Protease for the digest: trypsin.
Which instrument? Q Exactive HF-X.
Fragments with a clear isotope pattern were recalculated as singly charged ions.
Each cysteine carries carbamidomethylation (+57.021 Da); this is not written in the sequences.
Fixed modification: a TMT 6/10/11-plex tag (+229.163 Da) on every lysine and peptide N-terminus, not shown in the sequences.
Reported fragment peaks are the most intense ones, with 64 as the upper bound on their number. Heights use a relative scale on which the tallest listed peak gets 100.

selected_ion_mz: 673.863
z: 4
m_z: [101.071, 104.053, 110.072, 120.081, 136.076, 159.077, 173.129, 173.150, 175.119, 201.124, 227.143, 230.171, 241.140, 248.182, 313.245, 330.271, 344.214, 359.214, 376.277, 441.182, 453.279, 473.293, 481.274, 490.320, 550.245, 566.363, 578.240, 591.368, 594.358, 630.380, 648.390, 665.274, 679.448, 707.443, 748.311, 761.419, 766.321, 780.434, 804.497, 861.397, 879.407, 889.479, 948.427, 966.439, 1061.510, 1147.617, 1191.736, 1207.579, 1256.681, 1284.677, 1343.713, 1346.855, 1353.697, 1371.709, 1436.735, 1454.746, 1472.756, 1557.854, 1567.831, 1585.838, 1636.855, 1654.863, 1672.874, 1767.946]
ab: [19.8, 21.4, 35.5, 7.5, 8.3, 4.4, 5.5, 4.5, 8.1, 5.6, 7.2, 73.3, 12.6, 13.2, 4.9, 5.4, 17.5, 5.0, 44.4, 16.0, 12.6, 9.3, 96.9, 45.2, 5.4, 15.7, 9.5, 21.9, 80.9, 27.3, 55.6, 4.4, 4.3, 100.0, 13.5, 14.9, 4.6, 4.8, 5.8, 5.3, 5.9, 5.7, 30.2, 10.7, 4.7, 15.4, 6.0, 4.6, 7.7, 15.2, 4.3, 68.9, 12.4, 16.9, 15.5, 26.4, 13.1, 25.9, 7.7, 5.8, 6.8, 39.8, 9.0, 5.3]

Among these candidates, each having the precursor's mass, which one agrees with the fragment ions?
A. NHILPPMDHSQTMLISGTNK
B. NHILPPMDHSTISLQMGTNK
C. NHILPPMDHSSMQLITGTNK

Answer: B

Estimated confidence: 99%
Fragment matches: 101.07 imm(Q), 104.05 imm(M), 110.07 imm(H), 159.08 internal GT, 173.13 internal IS-CO, 201.12 internal IS, 230.17 whole tag, 241.14 b2²⁺, 344.21 b1, 376.28 y1, 441.18 internal PPMD, 453.28 a2, 473.29 y2-NH3, 481.27 b2, 490.32 y2, 566.36 a3, 578.24 internal PPMDH, 591.37 y3, 594.36 b3, 630.38 y4-H2O, 648.39 y4, 665.27 internal PPMDHS, 679.45 a4, 707.44 b4, 761.42 y5-H2O, 804.50 b5, 889.48 y6-H2O, 1147.62 b8, 1256.68 a9, 1284.68 b9, 1343.71 a10, 1353.70 b10-H2O, 1371.71 b10, 1454.75 b11-H2O, 1472.76 b11, 1557.85 a12, 1567.83 b12-H2O, 1585.84 b12, 1654.86 b13-H2O, 1672.87 b13, 1767.95 b14-H2O